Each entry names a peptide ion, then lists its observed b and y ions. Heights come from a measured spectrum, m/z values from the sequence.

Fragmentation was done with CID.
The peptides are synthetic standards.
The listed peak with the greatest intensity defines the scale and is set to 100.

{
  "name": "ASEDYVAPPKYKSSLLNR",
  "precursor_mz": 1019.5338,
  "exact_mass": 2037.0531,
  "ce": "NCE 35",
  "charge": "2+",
  "x": [403.1460,529.7613,554.8273,566.2093,602.3621,603.3537,651.8801,665.2777,687.3986,689.3940,718.8564,736.3148,736.9328,817.4890,818.4645,875.9780,932.4780,940.4993,980.5524,984.0153,1108.6473,1205.7001,1221.5786,1302.7528,1349.6736,1373.7899,1472.8584,1863.9487],
  "ab": [2.0,1.0,3.0,2.0,3.0,4.0,19.0,4.0,9.0,7.0,2.0,4.0,5.0,8.0,32.0,10.0,2.0,2.0,12.0,2.0,2.0,10.0,1.0,100.0,3.0,24.0,4.0,1.0],
  "ion": ["b4","b10++","y9++","b5","y5","y10++","y11++","b6","y12++","y6","b13++","b7","y13++","y7","y14++","y15++","b17++","y16++","y8","y17++","y9","y10","b11","y11","b12","y12","y13","b17"]
}

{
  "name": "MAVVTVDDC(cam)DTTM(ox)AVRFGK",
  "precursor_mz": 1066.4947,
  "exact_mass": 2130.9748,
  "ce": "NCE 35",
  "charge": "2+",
  "x": [401.2217,502.2694,507.3038,601.3378,606.3722,677.4093,708.8159,716.3647,815.8636,824.4447,831.3917,866.3875,891.3970,915.9217,925.4924,965.4559,991.4223,1026.5400,1106.4492,1141.5670,1207.4969,1301.5977,1416.6246,1531.6516,1625.6855,1630.7200,1731.7677],
  "ab": [9.1,18.2,63.6,27.3,18.2,36.4,18.2,27.3,45.5,18.2,27.3,54.5,9.1,45.5,18.2,36.4,9.1,100.0,27.3,9.1,9.1,81.8,72.7,81.8,9.1,18.2,27.3],
  "ion": ["b4","b5","y4","b6","y5","y6","y12++","b7","y14++","y7","b8","y15++","b16++","y16++","y8","y17++","b9","y9","b10","y10","b11","y11","y12","y13","b15","y14","y15"]
}

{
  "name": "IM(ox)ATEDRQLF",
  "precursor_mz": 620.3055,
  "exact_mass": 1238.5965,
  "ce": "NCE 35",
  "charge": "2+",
  "x": [261.1267,279.1703,332.1638,407.2289,433.2115,454.7273,481.2240,537.7661,562.2542,563.3300,677.2811,678.3569,807.3995,833.3822,908.4472,961.4407,979.4843,1074.5248],
  "ab": [10.0,5.0,5.0,1.0,10.0,3.0,36.0,100.0,3.0,11.0,2.0,9.0,12.0,3.0,13.0,18.0,43.0,8.0],
  "ion": ["b2","y2","b3","y3","b4","y7++","b8++","b9++","b5","y4","b6","y5","y6","b7","y7","b8","y8","b9"]
}

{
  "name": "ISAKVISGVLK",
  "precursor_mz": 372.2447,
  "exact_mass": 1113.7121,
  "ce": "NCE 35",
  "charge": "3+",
  "x": [200.6314,201.1234,252.1630,260.1969,306.7076,308.7050,350.2236,358.2393,359.2653,400.2554,416.2867,422.2867,457.8053,499.3239,501.3213,503.3188,612.4079,616.4028,715.4713],
  "ab": [1.0,8.0,4.0,2.0,4.0,2.0,1.0,1.0,1.0,2.0,5.0,3.0,57.0,3.0,100.0,14.0,2.0,2.0,3.0],
  "ion": ["b4++","b2","y5++","y2","b6++","y6++","b7++","y7++","y3","b4","y4","y8++","y9++","b5","y10++","y5","b6","y6","y7"]
}

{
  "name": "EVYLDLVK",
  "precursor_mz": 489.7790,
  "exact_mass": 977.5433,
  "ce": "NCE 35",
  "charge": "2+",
  "x": [147.1128,229.1183,246.1812,359.2653,375.7234,392.1816,474.2922,587.3763,750.4396],
  "ab": [13.0,5.0,12.0,31.0,66.0,6.0,100.0,36.0,36.0],
  "ion": ["y1","b2","y2","y3","y6++","b3","y4","y5","y6"]
}